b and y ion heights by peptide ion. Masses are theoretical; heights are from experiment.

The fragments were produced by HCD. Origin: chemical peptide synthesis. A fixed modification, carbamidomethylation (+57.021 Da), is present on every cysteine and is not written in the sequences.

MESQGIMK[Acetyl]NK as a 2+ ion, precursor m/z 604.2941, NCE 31
'147.113' '28' (y1), '261.090' '66' (b2), '261.156' '24' (y2), '348.122' '8' (b3), '431.261' '32' (y3), '562.302' '71' (y4),
'675.386' '16' (y5), '732.407' '91' (y6), '860.466' '5' (y7), '947.498' '100' (y8), '1076.541' '9' (y9)

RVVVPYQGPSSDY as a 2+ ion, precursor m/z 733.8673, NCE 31
'182.081' '15' (y1), '256.177' '6' (b2), '297.108' '9' (y2), '355.245' '9' (b3), '384.140' '4' (y3), '421.748' '2' (b7 2+),
'450.259' '6' (b8 2+), '454.314' '100' (b4), '551.366' '3' (b5), '568.225' '14' (y5), '625.246' '20' (y6), '714.430' '15' (b6),
'753.305' '4' (y7), '842.488' '39' (b7), '899.510' '23' (b8), '1013.421' '16' (y9), '1083.595' '5' (b10), '1170.627' '4' (b11),
'1285.654' '7' (b12)

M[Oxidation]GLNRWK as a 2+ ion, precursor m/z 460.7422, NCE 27
'147.113' '49' (y1), '205.064' '37' (b2), '318.148' '38' (b3), '333.192' '14' (y2), '358.714' '16' (y5 2+), '387.224' '15' (y6 2+),
'489.293' '18' (y3), '588.292' '20' (b5), '603.336' '100' (y4), '716.420' '40' (y5), '773.442' '69' (y6), '774.372' '23' (b6)

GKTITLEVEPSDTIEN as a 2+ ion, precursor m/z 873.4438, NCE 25
'133.061' '5' (y1), '186.124' '6' (b2), '262.103' '29' (y2), '287.171' '2' (b3), '375.187' '7' (y3), '400.255' '13' (b4),
'476.235' '3' (y4), '501.303' '10' (b5), '614.387' '26' (b6), '635.830' '4' (b12 2+), '686.354' '41' (b13 2+), '742.896' '25' (b14 2+),
'743.430' '30' (b7), '775.347' '81' (y7), '807.417' '28' (b15 2+), '842.498' '53' (b8), '904.389' '25' (y8), '971.541' '100' (b9),
'1003.458' '5' (y9), '1068.594' '3' (b10), '1132.500' '5' (y10), '1155.626' '7' (b11), '1245.584' '4' (y11), '1270.652' '13' (b12),
'1346.632' '3' (y12), '1371.700' '27' (b13), '1484.784' '29' (b14)

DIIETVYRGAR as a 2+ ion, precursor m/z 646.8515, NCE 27
'175.119' '28' (y1), '229.118' '22' (b2), '303.178' '10' (y3), '342.202' '11' (b3), '411.733' '25' (y7 2+), '471.245' '4' (b4),
'476.254' '6' (y8 2+), '524.277' '9' (b9 2+), '532.796' '13' (y9 2+), '572.293' '3' (b5), '589.338' '100' (y10 2+), '622.342' '6' (y5),
'721.410' '3' (y6), '822.458' '6' (y7), '951.501' '8' (y8), '990.525' '5' (b8), '1047.547' '10' (b9), '1064.585' '4' (y9),
'1118.584' '19' (b10)

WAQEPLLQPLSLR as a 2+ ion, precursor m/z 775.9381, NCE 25
'175.119' '3' (y1), '258.124' '9' (b2), '288.203' '2' (y2), '375.235' '5' (y3), '386.182' '23' (b3), '515.225' '40' (b4),
'518.829' '18' (y9 2+), '583.351' '2' (y10 2+), '585.372' '42' (y5), '612.278' '1' (b5), '647.380' '12' (y11 2+), '682.898' '3' (y12 2+),
'713.430' '22' (y6), '725.362' '3' (b6), '826.515' '9' (y7), '838.446' '7' (b7), '939.599' '4' (y8), '966.504' '8' (b8),
'1036.651' '100' (y9), '1165.694' '19' (y10), '1293.753' '6' (y11), '1364.790' '3' (y12)

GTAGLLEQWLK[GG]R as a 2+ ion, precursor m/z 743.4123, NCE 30
'159.076' '3' (b2), '175.119' '19' (y1), '287.135' '17' (b4), '400.219' '20' (b5), '417.257' '31' (y2), '513.303' '10' (b6),
'530.341' '30' (y3), '543.806' '7' (y7 2+), '600.348' '4' (y8 2+), '628.859' '9' (y9 2+), '642.346' '5' (b7), '664.378' '10' (y10 2+),
'716.420' '44' (y4), '770.404' '4' (b8), '844.479' '55' (y5), '956.484' '13' (b9), '973.521' '100' (y6), '1069.568' '11' (b10),
'1086.605' '85' (y7), '1199.690' '9' (y8), '1256.711' '12' (y9), '1311.706' '4' (b11), '1327.748' '6' (y10)

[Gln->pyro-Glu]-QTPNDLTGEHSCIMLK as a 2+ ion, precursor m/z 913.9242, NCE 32
'147.113' '69' (y1), '260.197' '66' (y2), '391.237' '36' (y3), '424.183' '11' (b4), '504.321' '10' (y4), '537.757' '8' (y9 2+),
'539.210' '100' (b5), '588.281' '22' (y10 2+), '644.823' '19' (y11 2+), '652.294' '11' (b6), '664.352' '15' (y5), '702.336' '11' (y12 2+),
'751.384' '41' (y6), '753.341' '13' (b7), '759.358' '7' (y13 2+), '807.884' '48' (y14 2+), '888.443' '45' (y7), '1017.486' '12' (y8),
'1074.507' '69' (y9), '1076.464' '11' (b10), '1163.496' '12' (b11), '1175.555' '89' (y10), '1288.639' '20' (y11), '1323.527' '25' (b12),
'1403.666' '13' (y12), '1436.611' '19' (b13), '1517.709' '7' (y13), '1567.652' '20' (b14)